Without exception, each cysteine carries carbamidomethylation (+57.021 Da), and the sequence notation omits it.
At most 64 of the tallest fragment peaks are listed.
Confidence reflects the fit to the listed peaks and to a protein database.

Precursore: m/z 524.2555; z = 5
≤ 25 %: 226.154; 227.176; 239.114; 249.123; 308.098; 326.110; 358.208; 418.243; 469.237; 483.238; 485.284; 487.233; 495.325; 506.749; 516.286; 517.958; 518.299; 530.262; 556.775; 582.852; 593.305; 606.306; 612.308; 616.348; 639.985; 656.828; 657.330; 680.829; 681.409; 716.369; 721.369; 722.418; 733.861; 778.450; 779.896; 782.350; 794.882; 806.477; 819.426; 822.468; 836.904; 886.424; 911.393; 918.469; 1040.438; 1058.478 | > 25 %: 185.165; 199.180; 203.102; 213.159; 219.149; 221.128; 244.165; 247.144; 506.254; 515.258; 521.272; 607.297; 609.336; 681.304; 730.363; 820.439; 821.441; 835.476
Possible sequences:
* VFTFTHNPHQLHVFETCYNPK at M+1, probability 90%
Molecular formula: C121H170N32O32S | Monoisotopic mass: 2615.2380 Da | Explained intensity: 32% | Backbone bonds with an ion: 10 of 20 | Species: Homo sapiens | Order not shown by the fragments: V1-F2, T3-P8, H9-H12, P20-K21
Peak assignments:
219.149 → a(2)
226.154 → y(2)-H2O
244.165 → y(2)
247.144 → b(2)
358.208 → y(3)
487.233 → int. TFTH
521.272 → y(4)
612.308 → b(15)³⁺
681.304 → y(5)
721.369 → b(12)-H2O²⁺
730.363 → b(12)²⁺
779.896 → b(13)²⁺
782.350 → y(6)
836.904 → y(13)²⁺
911.393 → y(7)
1040.438 → y(8)-H2O

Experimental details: This sample is of Homo sapiens origin. Proteins were proteolysed with trypsin. The spectra were recorded with HCD fragmentation.